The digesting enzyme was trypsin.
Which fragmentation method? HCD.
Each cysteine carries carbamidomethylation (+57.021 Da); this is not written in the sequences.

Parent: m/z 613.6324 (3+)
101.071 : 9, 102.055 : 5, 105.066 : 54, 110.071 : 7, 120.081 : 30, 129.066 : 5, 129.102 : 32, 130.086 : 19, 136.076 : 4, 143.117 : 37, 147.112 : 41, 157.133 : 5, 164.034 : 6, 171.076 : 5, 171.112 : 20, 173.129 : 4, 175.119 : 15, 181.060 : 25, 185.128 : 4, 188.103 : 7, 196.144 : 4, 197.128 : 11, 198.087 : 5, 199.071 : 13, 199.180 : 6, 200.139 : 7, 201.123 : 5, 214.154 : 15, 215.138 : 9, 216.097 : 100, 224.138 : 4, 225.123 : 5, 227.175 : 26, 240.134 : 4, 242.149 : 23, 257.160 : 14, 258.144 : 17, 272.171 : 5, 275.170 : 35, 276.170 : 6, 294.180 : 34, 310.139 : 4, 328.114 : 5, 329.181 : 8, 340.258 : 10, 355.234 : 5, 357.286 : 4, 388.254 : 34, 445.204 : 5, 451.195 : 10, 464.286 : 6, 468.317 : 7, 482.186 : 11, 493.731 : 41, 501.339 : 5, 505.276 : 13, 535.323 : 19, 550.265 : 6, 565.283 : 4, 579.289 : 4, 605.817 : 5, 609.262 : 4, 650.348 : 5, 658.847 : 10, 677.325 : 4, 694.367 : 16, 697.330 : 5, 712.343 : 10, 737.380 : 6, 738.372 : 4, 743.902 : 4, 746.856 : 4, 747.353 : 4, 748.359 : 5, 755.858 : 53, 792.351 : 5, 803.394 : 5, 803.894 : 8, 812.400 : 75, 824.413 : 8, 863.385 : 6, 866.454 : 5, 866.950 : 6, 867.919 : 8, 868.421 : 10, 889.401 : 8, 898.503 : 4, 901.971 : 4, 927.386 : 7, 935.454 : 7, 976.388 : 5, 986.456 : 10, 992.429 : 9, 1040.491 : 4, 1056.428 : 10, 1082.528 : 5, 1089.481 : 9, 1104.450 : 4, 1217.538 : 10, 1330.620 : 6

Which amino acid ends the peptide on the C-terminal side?
Lysine (K).

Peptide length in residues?
Length: 17 residues.

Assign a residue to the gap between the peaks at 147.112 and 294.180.
The residue matching the gap of 147.068 is phenylalanine (F), residue mass 147.068.

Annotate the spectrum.
y1+ +K (147.112), y2+ +F (294.180), y4+ +GL (464.286), y5+ +A (535.323), y6+ +D (650.348), y7+ +S (737.380), y8+ +S (824.413), y13++ (712.343), y14++ +S (755.858), y15++ +L (812.400), b2+ +SQ (216.097), b3+ +L (329.181), y1-H2O+ (129.102), y1-NH3+ (130.086), y2-H2O+ (276.170), y14-H2O++ (746.856), y15-H2O++ (803.394), y15-NH3++ (803.894), y16-NH3++ (867.919), b2-H2O+ (198.087), b2-NH3+ (199.071), a2+ (188.103), internal-LSG-H2O (240.134), internal-AGL (242.149), internal-LSG (258.144), imm. Q (101.071), imm. E (102.055), imm. F (120.081), y14-H2O++ isotope (747.353), y16-NH3++ isotope (868.421)

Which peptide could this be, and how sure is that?
SQLSGREEQSSDAGLFK (secure, 99%)

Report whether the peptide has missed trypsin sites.
1, C-terminal to R6.